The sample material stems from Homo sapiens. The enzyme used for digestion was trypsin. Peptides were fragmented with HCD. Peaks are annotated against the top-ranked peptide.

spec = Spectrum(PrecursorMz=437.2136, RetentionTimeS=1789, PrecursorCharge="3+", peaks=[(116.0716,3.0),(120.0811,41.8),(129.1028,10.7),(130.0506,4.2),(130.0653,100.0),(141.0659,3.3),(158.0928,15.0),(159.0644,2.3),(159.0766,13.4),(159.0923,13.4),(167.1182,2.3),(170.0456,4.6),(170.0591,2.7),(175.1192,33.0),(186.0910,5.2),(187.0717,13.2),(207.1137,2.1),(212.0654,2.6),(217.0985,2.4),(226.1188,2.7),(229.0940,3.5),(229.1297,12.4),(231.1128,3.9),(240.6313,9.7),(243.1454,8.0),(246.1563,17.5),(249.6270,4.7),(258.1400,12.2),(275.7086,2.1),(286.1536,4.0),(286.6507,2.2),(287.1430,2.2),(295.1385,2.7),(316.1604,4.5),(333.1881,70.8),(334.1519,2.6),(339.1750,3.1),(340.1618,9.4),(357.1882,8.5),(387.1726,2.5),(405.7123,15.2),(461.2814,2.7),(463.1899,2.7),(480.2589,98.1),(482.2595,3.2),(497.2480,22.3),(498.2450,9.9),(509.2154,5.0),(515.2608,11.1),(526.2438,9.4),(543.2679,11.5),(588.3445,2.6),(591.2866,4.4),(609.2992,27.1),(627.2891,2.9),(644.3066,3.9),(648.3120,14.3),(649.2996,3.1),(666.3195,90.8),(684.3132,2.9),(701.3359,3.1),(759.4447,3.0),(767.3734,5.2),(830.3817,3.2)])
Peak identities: 175.1192 = y1 | 246.1563 = y2 | 333.1881 = y3 | 480.2589 = y4 | 240.6313 = y4++ | 609.2992 = y5 | 666.3195 = y6 | 767.3734 = y7 | 243.1454 = b2 | 357.1882 = b3 | 543.2679 = b4 | 701.3359 = b6 | 830.3817 = b7 | 158.0928 = y1-NH3 | 229.1297 = y2-NH3 | 316.1604 = y3-NH3 | 591.2866 = y5-H2O | 648.3120 = y6-H2O | 649.2996 = y6-NH3 | 226.1188 = b2-NH3 | 339.1750 = b3-H2O | 340.1618 = b3-NH3 | 526.2438 = b4-NH3 | 627.2891 = b5-NH3 | 684.3132 = b6-NH3 | 141.0659 = int. TG-H2O | 159.0766 = int. TG | 187.0717 = int. GE | 229.0940 = int. NN | 120.0811 = imm F | 159.0923 = imm W
Best candidate: KNNWTGEFSAR, 0.99
Modified residues: none
Elemental formula: C57H84N18O18
Mass error: -1.6 ppm
Share of listed intensity explained: 68%
Backbone bonds with an ion: 9 of 10
Organism: Homo sapiens
Precursor neutral mass: 1308.619 Da
Residues whose order the peaks leave open: K1-N2